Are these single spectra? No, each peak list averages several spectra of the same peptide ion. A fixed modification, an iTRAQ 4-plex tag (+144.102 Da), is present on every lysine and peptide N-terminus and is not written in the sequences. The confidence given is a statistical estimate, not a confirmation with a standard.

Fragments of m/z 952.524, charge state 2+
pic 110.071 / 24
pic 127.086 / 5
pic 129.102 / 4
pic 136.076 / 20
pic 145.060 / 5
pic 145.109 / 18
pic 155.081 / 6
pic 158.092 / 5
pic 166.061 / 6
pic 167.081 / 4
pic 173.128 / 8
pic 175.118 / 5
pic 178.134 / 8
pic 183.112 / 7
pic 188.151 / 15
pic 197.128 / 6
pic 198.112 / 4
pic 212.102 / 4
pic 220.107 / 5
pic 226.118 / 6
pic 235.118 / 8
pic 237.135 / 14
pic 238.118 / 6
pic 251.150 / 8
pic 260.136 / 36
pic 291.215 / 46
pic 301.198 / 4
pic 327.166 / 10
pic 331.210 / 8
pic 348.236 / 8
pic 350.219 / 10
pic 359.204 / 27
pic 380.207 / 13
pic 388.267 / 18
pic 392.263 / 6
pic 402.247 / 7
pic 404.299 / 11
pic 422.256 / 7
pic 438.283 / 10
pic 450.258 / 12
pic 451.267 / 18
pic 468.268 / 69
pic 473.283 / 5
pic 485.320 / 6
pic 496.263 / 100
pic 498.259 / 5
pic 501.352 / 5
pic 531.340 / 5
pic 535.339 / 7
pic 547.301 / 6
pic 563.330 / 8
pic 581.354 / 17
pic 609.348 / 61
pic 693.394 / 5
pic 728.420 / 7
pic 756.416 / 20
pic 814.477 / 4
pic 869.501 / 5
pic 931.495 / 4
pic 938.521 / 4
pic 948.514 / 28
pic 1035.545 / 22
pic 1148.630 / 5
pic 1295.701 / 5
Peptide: DVHLFISPGTLEYLR [99%]
Modified residues: only the fixed ones | Molecular formula: C86[13C]3H138N21[15N]O24 | Theoretical neutral mass: 1903.0325 Da | Residues whose order the peaks leave open: P8-T10, L11-E12, Y13-L14
Annotated peaks: 110.07 imm H, 127.09 int. PG-28, 136.08 imm Y, 145.11 cleaved tag, 155.08 int. PG, 158.09 y1-17, 175.12 y1, 237.14 int. VH, 251.15 int. HL, 260.14 b1, 331.21 a2, 350.22 int. VHL, 359.20 b2, 451.27 y3, 468.27 a3, 496.26 b3, 498.26 int. PGTLE, 581.35 a4, 609.35 b4, 693.39 y5, 728.42 a5, 756.42 b5, 869.50 b6, 931.50 y8-17, 938.52 b7-18, 948.51 y8, 1035.55 y9, 1148.63 y10, 1295.70 y11

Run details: Sample source (organism): Plasmodium falciparum. Fragmented using HCD.